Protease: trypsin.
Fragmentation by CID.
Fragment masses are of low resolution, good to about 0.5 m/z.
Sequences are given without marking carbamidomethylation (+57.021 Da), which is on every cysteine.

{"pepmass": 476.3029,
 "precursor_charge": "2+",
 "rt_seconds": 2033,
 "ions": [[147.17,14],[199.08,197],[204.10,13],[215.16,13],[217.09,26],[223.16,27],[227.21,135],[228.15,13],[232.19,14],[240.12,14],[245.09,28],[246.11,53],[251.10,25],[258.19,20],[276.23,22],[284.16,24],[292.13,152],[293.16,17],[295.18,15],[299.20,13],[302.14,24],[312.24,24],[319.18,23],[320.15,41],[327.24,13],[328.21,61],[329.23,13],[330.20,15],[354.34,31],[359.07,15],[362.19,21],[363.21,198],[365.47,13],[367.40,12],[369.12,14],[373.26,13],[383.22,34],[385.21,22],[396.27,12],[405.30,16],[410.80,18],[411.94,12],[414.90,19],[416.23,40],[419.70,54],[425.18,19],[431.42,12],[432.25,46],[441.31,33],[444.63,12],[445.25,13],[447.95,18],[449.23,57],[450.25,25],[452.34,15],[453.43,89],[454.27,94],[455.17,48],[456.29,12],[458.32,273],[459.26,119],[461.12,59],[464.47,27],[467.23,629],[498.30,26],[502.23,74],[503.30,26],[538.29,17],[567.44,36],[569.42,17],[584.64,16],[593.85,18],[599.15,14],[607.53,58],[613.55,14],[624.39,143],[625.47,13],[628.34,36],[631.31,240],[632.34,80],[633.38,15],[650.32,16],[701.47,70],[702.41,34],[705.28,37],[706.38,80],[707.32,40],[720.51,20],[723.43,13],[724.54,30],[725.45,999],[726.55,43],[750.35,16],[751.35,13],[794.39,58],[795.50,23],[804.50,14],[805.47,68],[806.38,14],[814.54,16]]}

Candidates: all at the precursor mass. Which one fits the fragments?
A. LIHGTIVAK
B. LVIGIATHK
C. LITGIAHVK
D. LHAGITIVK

Best fit: C

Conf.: near certain
Annotation:
| m/z | ion |
|---|---|
| 199.08 | a(2) |
| 227.21 | b(2) |
| 246.11 | y(2) |
| 284.16 | y(5)²⁺ |
| 328.21 | b(3) |
| 363.21 | y(7)²⁺ |
| 383.22 | y(3) |
| 385.21 | b(4) |
| 454.27 | y(4) |
| 467.23 | p-H2O²⁺ |
| 498.30 | b(5) |
| 567.44 | y(5) |
| 624.39 | y(6) |
| 625.47 | y(6) 13C |
| 706.38 | b(7) |
| 725.45 | y(7) |
| 726.55 | y(7) 13C |
| 805.47 | b(8) |
| 806.38 | b(8) 13C |